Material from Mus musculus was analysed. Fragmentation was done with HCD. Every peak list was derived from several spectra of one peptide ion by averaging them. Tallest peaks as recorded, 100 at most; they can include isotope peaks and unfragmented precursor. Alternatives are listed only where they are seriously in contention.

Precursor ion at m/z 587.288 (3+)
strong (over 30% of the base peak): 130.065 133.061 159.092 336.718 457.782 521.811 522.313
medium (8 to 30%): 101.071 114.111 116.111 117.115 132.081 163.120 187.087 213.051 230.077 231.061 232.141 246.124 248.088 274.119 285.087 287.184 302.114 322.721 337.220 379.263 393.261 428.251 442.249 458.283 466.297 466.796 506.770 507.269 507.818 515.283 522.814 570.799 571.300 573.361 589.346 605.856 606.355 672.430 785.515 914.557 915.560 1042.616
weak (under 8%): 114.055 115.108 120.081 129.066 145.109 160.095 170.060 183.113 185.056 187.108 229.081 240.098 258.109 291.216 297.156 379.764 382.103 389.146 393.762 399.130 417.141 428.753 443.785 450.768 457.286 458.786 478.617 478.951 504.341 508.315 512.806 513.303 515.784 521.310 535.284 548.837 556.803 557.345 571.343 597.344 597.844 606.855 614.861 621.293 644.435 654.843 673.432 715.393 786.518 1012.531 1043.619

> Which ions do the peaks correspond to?
y1 (133.061) | y2 (248.088) | b1 (232.141) | b2 (504.341) | b5^2+ (442.249) | b6 (1012.531) | b6^2+ (506.770) | b7^2+ (570.799) | y2-18 (230.077) | y2-17 (231.061) | y3-17 (417.141) | b3-98 (573.361) | b3-98^2+ (287.184) | b4-98 (672.430) | b4-98^2+ (336.718) | b5-98 (785.515) | b5-98^2+ (393.261) | b6-98 (914.557) | b6-98^2+ (457.782) | b7-98 (1042.616) | b7-98^2+ (521.811) | b8-98^2+ (571.343) | b9-98^2+ (614.861) | b9-18^2+ (654.843) | int(VS) (187.108) | int(EQ-18) (240.098) | int(SW-28) (246.124) | int(EQ) (258.109) | int(SW) (274.119) | int(WD) (302.114) | int(SWD) (389.146) | Imm-Q (101.071) | Imm-W (159.092) | tag ion (145.109) | reporter (114.111) | reporter (115.108) | reporter (116.111) | reporter (117.115) | Imm-W M+1 (160.095) | b4-98^2+ M+1 (337.220) | b5-98^2+ M+1 (393.762) | b6-98^2+ M+1 (458.283) | b6-98^2+ M+2 (458.786) | b6^2+ M+1 (507.269) | b7-98^2+ M+1 (522.313) | b7-98^2+ M+2 (522.814) | b7^2+ M+1 (571.300) | b4-98 M+1 (673.432) | b5-98 M+1 (786.518) | b6-98 M+1 (915.560) | b7-98 M+1 (1043.619)

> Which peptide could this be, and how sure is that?
(itraq4)-SK(itraq4)S(ph)VIEQVSWDN (98%)

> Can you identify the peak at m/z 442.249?
Peak m/z 442.249 -> b5^2+: the first 5 residues (SKSVI), charge 2+.

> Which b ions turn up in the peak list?
b1, b2, b5, b6 and b7.